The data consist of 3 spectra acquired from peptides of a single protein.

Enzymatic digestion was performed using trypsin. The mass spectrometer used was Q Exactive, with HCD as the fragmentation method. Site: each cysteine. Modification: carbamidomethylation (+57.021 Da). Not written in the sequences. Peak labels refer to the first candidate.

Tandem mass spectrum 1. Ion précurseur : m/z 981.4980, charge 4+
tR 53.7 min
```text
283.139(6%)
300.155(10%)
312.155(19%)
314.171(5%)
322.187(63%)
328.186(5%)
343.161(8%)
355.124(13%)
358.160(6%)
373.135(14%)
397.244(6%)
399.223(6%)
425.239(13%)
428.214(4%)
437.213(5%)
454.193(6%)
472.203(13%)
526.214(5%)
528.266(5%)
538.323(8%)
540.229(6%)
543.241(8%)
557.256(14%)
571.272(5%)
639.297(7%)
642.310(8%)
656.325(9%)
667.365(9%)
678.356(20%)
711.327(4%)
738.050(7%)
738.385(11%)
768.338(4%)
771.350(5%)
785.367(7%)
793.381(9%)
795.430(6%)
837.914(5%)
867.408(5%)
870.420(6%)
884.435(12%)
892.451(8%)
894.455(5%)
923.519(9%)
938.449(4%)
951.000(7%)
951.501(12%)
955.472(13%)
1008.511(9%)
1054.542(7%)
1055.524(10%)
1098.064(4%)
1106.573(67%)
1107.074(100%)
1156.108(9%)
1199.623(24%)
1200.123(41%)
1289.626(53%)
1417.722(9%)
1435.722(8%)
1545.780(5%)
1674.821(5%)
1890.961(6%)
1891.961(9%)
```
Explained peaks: 322.187 -> y(2) +FR | 437.213 -> y(3) +D | 678.356 -> y(5) +QI | 793.381 -> y(6) +D | 892.451 -> y(7) +V | 1055.524 -> y(8) +Y | 528.266 -> y(8)²⁺ | 1289.626 -> y(10) +PH | 1417.722 -> y(11) +K | 1545.780 -> y(12) +Q | 1674.821 -> y(13) +E | 837.914 -> y(13)²⁺ | 894.455 -> y(14)²⁺ +L | 951.000 -> y(15)²⁺ +L | 1008.511 -> y(16)²⁺ +D | 1106.573 -> y(18)²⁺ +PV | 738.050 -> y(18)³⁺ | 1156.108 -> y(19)²⁺ +V | 1199.623 -> y(20)²⁺ +S | 314.171 -> b(3) +ALE | 428.214 -> b(4) +N | 557.256 -> b(5) +E | 656.325 -> b(6) +V | 785.367 -> b(7) +E | 884.435 -> b(8) +V | 955.472 -> b(9) +A | 1054.542 -> b(10) +V | 1098.064 -> y(18)-NH3²⁺ | 540.229 -> b(5)-NH3 | 639.297 -> b(6)-NH3 | 768.338 -> b(7)-NH3 | 867.408 -> b(8)-NH3 | 938.449 -> b(9)-NH3 | 300.155 -> int. EVA | 312.155 -> int. PVD | 328.186 -> int. VEV | 343.161 -> int. NEV | 355.124 -> int. ENE-H2O | 358.160 -> int. EVE | 373.135 -> int. ENE | 399.223 -> int. VEVA | 425.239 -> int. PVDL | 472.203 -> int. ENEV | 538.323 -> int. PVDLL | 667.365 -> int. PVDLLE | 738.385 -> y(18)³⁺ 13C | 951.501 -> y(15)²⁺ 13C | 1107.074 -> y(18)²⁺ 13C | 1200.123 -> y(20)²⁺ 13C
Rank 1: ALENEVEVAVEENVSVPVDLLEQKPHYVDQIDFR
Est. probability: 99%

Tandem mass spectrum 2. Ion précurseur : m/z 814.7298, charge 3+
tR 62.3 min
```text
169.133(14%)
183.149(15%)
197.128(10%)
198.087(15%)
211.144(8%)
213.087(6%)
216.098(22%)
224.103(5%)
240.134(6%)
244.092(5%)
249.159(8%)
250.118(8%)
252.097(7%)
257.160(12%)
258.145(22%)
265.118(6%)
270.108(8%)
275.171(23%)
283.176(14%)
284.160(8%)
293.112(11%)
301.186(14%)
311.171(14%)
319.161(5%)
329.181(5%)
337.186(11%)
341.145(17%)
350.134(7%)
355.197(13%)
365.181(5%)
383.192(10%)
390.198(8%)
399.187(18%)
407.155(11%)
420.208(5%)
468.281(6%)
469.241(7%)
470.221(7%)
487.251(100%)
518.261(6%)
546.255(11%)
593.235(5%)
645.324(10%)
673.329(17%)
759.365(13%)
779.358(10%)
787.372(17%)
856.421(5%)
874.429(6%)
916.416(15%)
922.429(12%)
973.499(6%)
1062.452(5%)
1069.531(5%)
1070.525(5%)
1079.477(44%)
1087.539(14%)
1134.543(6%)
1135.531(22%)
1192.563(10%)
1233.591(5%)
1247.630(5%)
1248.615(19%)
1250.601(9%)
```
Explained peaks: 275.171 -> y(2) +QK | 390.198 -> y(3) +D | 487.251 -> y(4) +P | 673.329 -> y(5) +W | 787.372 -> y(6) +N | 916.416 -> y(7) +E | 1079.477 -> y(8) +Y | 1192.563 -> y(9) +I | 216.098 -> b(3) +AGS | 329.181 -> b(4) +L | 874.429 -> b(9) | 973.499 -> b(10) +V | 1087.539 -> b(11) +N | 1250.601 -> b(12) +Y | 257.160 -> y(2)-H2O | 258.145 -> y(2)-NH3 | 469.241 -> y(4)-H2O | 470.221 -> y(4)-NH3 | 1062.452 -> y(8)-NH3 | 198.087 -> b(3)-H2O | 311.171 -> b(4)-H2O | 856.421 -> b(9)-H2O | 1069.531 -> b(11)-H2O | 301.186 -> a(4) | 169.133 -> int. PV-CO | 183.149 -> int. LP-CO | 197.128 -> int. PV | 211.144 -> int. LP | 213.087 -> int. PD | 244.092 -> int. EN | 265.118 -> int. YE-CO | 284.160 -> int. PVS | 293.112 -> int. YE | 341.145 -> int. PDQ | 350.134 -> int. SDF | 355.197 -> int. GSLP | 399.187 -> int. PVSD | 407.155 -> int. YEN | 546.255 -> int. PVSDF | 593.235 -> int. YENW | 645.324 -> int. PVSDFV | 1070.525 -> b(11)-H2O 13C
Rank 1: AGSLPVSDFVNYIYENWPDQK
Est. probability: 99%

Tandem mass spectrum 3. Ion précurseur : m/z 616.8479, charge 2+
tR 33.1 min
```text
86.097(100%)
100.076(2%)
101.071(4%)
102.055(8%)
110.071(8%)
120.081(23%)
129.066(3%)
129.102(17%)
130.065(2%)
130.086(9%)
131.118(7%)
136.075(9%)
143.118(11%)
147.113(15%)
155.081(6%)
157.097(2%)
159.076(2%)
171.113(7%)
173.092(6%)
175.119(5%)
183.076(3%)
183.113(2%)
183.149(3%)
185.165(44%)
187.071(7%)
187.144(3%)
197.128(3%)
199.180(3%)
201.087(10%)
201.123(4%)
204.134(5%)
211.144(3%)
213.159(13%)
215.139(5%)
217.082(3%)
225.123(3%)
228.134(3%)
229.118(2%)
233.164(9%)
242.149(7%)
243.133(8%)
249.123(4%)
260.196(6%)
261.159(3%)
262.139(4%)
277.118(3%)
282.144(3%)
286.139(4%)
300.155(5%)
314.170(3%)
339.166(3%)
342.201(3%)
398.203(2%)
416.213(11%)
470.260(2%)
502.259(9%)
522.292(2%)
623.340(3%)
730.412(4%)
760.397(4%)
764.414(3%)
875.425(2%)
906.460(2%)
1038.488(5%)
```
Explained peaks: 147.113 -> y(1) +K | 262.139 -> y(2) +D | 522.292 -> y(4) +FI | 764.414 -> y(6) +LE | 242.149 -> b(2) +LQ | 129.102 -> y(1)-H2O | 130.086 -> y(1)-NH3 | 225.123 -> b(2)-NH3 | 342.201 -> int. VLE | 470.260 -> int. QVLE | 86.097 -> imm(L/I) | 101.071 -> imm(Q) | 102.055 -> imm(E) | 120.081 -> imm(F)
Rank 1: LQQVLEFIDK
Est. probability: 99%

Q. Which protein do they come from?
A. Probable butyrate kinase (buk, B5Y8N0, Coprothermobacter proteolyticus).

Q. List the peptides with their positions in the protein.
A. ALENEVEVAVEENVSVPVDLLEQKPHYVDQIDFR (25-58), LQQVLEFIDK (59-68), AGSLPVSDFVNYIYENWPDQK (223-243).

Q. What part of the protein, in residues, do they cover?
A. The protein has 366 residues and they cover 65 of them (18%).